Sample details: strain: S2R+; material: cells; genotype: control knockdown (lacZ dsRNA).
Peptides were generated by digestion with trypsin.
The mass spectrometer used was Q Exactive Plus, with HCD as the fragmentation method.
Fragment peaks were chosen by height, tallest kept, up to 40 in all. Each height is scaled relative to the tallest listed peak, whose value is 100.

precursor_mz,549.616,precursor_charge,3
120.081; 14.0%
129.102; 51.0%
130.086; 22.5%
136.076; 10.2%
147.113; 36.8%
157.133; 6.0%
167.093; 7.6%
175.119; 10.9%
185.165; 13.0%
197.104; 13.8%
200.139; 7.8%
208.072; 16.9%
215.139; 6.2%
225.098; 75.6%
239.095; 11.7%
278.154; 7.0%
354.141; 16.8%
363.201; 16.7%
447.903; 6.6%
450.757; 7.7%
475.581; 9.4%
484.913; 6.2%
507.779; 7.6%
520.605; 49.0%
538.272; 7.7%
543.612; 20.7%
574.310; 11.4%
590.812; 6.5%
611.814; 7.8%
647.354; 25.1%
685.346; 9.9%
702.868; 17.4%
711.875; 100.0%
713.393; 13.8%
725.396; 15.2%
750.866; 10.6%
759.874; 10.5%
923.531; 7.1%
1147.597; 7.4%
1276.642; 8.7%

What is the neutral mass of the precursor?
Applying (m/z − 1.00728) × 3 yields 1645.826 Da.

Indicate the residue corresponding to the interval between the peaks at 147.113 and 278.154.
The two peaks differ by 131.041; this matches methionine (M), residue mass 131.040.

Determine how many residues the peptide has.
The peptide is 13 residues long.

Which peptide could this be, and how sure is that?
1. SHEINLRDKEFMK [0.99]

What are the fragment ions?
mz,ion
147.113,y1
278.154,y2
590.812,y9++
647.354,y10++
711.875,y11++
520.605,y12+++
225.098,b2
354.141,b3
611.814,b10++
685.346,b11++
750.866,b12++
129.102,y1-H2O
130.086,y1-NH3
702.868,y11-H2O++
197.104,a2
543.612,precursor-H2O+++
120.081,imm(F)